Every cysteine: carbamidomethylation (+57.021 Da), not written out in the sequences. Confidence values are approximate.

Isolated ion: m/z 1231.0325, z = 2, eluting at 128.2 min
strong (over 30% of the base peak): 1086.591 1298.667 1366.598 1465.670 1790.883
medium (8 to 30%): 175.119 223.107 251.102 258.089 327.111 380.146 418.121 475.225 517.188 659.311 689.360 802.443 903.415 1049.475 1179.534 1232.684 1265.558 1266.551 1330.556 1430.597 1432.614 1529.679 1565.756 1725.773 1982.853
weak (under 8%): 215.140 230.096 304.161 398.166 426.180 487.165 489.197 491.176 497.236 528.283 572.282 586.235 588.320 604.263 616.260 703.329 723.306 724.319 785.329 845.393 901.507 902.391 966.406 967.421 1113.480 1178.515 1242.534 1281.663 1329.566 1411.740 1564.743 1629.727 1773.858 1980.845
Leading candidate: LTNSPCCVVTSEFGWSANM[+15.9949]ER, probability 90%
Mods: oxidation on M19
Calculated monoisotopic mass: 2460.0508 Da
Mass error: -0.2 ppm
Bonds covered: 10 of 20
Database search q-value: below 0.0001
Order not fixed by the main ion series: L1-T2, N3-V8, G14-W15, S16-M19
Identified fragments: 175.119 is y1, 215.140 is b2, 304.161 is y2, 572.282 is y5-CH4SO, 659.311 is y6-CH4SO, 723.306 is y6, 845.393 is y7-CH4SO, 966.406 is y8, 1049.475 is y9-CH4SO, 1113.480 is y9, 1178.515 is y10-CH4SO, 1242.534 is y10, 1265.558 is y11-CH4SO, 1266.551 is y11-CH4SO M+1, 1329.566 is y11, 1330.556 is b12-H2O, 1366.598 is y12-CH4SO, 1430.597 is y12, 1465.670 is y13-CH4SO, 1529.679 is y13, 1564.743 is y14-CH4SO, 1565.756 is y14-CH4SO M+1

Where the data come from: Sample from Schistosoma mansoni. Experimental condition: material: male posterior third (back end); time: adult, 45 days after mouse infection; sex: male. The peptides result from digestion with trypsin.